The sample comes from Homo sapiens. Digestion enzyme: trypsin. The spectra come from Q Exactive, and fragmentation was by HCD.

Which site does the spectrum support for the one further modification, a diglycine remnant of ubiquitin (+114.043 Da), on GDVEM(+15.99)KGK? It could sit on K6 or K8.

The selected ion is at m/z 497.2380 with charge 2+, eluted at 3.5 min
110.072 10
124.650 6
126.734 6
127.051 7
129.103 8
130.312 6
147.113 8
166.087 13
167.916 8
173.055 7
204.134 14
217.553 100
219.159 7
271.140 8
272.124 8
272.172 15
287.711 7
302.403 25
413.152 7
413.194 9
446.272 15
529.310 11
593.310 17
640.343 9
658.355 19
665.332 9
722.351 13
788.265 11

K6 is the modified position, so the peptide reads GDVEM(+15.99)K(+114.04)GK. Putting the modification on K6 matches y1 at 147.113 and y2 at 204.134; putting it on K8 does not.

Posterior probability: 0.99
Assigned peaks: 129.103 (y1-H2O), 147.113 (y1), 173.055 (b2), 204.134 (y2), 272.124 (b3), 446.272 (y3), 529.310 (y4-CH4SO), 593.310 (y4), 658.355 (y5-CH4SO), 722.351 (y5)